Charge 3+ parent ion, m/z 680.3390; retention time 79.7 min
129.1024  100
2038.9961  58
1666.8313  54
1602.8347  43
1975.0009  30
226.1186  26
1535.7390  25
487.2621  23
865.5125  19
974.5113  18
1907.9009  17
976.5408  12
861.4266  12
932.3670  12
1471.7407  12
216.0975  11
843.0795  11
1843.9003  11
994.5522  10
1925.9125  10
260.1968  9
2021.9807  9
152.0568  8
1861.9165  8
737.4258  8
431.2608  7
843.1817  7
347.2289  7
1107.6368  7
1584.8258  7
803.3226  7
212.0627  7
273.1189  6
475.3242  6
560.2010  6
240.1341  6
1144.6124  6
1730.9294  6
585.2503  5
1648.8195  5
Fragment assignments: 260.20: y2 | 347.23: y3 | 475.32: y4 | 737.43: y6 | 865.51: y7 | 994.55: y8 | 1107.64: y9 | 1666.83: y14 | 585.25: b5 | 803.32: b7 | 932.37: b8 | 1907.90: b16 | 976.54: y8-18 | 1602.83: y14-64 | 1648.82: y14-18 | 1730.93: y15-64 | 1843.90: b16-64 | 2039.00: p | 560.20: int(PDM[Oxidation]AE)
What it could be:
- [Acetyl]-SDKPDM[Oxidation]AEIEKFDKSKL 0.99
Formula: C88H143N21O32S
Calculated monoisotopic mass: 2037.9929 Da
Precursor mass error: +1.1 ppm
Share of listed intensity explained: 46%
Taxon: Homo sapiens
Neutral mass: 2037.995 Da

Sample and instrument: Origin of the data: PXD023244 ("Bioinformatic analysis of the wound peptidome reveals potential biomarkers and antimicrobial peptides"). The sample material stems from Homo sapiens. The study characterizes the low molecular weight peptidome of human wound fluids (sterile acute drainage fluid after mastectomy, and dressing fluid from non-infected and infected facial skin graft wounds) to find biomarkers and antimicrobial peptides. Sample conditions: material: wound fluid; method: Q Exactive HF-X, label free, data-dependent acquisition. Measurement was carried out with no protease digestion.